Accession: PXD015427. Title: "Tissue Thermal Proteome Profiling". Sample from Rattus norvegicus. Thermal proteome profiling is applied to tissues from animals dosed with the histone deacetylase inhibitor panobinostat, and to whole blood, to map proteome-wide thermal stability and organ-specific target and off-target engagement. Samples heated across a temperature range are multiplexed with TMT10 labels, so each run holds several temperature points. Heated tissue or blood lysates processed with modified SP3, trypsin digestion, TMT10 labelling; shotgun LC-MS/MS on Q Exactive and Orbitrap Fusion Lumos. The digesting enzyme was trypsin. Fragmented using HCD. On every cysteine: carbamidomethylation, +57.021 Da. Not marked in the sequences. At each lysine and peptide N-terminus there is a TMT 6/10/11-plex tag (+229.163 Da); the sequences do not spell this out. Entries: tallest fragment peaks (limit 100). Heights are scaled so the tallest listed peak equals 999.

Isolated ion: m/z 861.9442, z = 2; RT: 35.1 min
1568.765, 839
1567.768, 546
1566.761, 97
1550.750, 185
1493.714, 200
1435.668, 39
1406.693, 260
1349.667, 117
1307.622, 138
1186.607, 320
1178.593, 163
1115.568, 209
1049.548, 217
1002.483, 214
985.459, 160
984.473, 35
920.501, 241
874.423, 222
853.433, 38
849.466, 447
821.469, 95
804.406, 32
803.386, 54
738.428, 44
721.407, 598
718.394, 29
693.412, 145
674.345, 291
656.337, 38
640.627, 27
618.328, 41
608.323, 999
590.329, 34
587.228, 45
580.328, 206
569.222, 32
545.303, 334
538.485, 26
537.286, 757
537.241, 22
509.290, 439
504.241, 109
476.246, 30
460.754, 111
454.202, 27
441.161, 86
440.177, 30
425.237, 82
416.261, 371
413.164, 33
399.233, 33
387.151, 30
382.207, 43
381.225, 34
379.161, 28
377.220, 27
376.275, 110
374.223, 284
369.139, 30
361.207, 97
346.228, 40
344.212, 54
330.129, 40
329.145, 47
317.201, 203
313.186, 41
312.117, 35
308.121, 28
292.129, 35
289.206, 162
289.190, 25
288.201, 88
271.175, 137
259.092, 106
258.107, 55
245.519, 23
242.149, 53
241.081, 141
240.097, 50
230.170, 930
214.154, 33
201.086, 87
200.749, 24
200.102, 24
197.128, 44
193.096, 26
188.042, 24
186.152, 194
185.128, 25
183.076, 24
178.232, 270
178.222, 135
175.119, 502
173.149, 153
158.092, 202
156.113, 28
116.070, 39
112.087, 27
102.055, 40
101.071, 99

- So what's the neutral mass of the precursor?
  1721.874 Da, from (m/z − 1.00728) × 2.

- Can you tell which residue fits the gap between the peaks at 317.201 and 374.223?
  Delta = 57.022; match: glycine (G) (residue mass 57.021).

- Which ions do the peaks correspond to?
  {"101.071": "immonium Q", "102.055": "immonium E", "112.087": "immonium R-NH3", "158.092": "y1-NH3", "175.119": "y1", "183.076": "int(AE-H2O)", "185.128": "int(AI)", "200.102": "int(QA)", "201.086": "int(AE)", "214.154": "int(IQ-CO)", "230.170": "intact tag", "240.097": "int(EQ-H2O)", "241.081": "int(EE-H2O)", "242.149": "int(IQ)", "258.107": "int(EQ)", "259.092": "int(EE)", "271.175": "y2-NH3", "288.201": "y2", "289.206": "a1", "292.129": "int(GYA)", "312.117": "int(AEE-H2O)", "313.186": "int(AIQ)", "317.201": "b1", "329.145": "int(QAE)", "330.129": "int(AEE)", "346.228": "a2", "369.139": "int(EEQ-H2O)", "374.223": "b2", "387.151": "int(EEQ)", "399.233": "y3-NH3", "416.261": "y3", "476.246": "int(YAIQ)", "509.290": "a3", "537.286": "b3", "545.303": "y4", "580.328": "a4", "608.323": "b4", "656.337": "y5-H2O", "674.345": "y5", "693.412": "a5", "721.407": "b5", "803.386": "y6", "821.469": "a6", "849.466": "b6", "853.433": "precursor-NH3²⁺", "874.423": "y7", "920.501": "b7", "984.473": "y8-H2O", "985.459": "y8-NH3", "1002.483": "y8", "1049.548": "b8", "1115.568": "y9", "1178.593": "b9", "1186.607": "y10", "1307.622": "b10", "1349.667": "y11", "1406.693": "y12"}

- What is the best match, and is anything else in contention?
  1) SGYAIQAEEEQLR: 0.99

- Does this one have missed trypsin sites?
  None present.

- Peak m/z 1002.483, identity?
  The signal at m/z 1002.483 is annotated y8: the last 8 residues (QAEEEQLR), charge 1+.